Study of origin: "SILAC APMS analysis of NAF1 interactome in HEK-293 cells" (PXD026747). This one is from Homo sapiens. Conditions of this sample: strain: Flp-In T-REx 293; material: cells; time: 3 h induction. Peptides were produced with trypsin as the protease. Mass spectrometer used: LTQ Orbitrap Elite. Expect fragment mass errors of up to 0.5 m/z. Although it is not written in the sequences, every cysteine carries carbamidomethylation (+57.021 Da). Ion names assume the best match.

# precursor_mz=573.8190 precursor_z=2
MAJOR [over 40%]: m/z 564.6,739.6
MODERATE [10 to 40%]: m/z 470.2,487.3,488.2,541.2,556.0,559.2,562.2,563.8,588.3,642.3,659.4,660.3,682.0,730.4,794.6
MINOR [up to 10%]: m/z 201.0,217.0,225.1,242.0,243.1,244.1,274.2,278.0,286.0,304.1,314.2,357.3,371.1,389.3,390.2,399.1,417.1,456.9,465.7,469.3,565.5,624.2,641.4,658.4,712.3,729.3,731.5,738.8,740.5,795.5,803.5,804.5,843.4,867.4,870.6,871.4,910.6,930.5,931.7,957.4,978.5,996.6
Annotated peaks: 487.3 (y5); 588.3 (y6); 659.4 (y7); 730.4 (y8); 843.4 (y9); 930.5 (y10); 465.7 (y10^2); 217.0 (b2); 304.1 (b3); 417.1 (b4); 488.2 (b5); 559.2 (b6); 469.3 (y5-H2O); 641.4 (y7-H2O); 712.3 (y8-H2O); 286.0 (b3-H2O); 399.1 (b4-H2O); 470.2 (b5-H2O); 541.2 (b6-H2O); 642.3 (b7-H2O); 389.3 (a4); 729.3 (a8); 564.6 (parent-H2O^2); 731.5 (y8 13C); 931.7 (y10 13C)
Suggested sequence: TDSLAATPPAAK(+4.03)
Probability correct: 99%
Mods: a SILAC label on K12; Molecular formula: C49H79[2H]4N13O18; Calculated monoisotopic mass: 1145.6230 Da; Explained intensity: 60%; Backbone bonds with an ion: 6 of 11; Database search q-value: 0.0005; Species: Homo sapiens; Measured neutral mass: 1145.623 Da; Residues whose order the peaks leave open: T1-D2, P8-K12